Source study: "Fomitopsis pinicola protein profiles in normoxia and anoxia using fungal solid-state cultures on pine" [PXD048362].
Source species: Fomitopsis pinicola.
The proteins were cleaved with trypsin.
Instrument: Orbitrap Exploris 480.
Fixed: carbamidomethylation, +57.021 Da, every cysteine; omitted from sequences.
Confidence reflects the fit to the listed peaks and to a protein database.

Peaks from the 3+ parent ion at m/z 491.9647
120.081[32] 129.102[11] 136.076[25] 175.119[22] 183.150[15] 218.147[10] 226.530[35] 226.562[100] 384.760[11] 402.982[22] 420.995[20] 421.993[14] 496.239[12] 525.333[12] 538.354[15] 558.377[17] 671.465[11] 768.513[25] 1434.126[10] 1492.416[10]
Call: TPEAPPIPLAALKR (prob. 0.90)
Molecular formula: C68H116N18O18 | Monoisotopic mass: 1472.8715 Da | Share of listed intensity explained: 26% | Measured neutral mass: 1472.872 Da
Fragment matches: 768.513 y7 | 175.119 y1 | 558.377 y5 | 538.354 y10++ | 496.239 b5 | 671.465 y6 | 384.760 y7++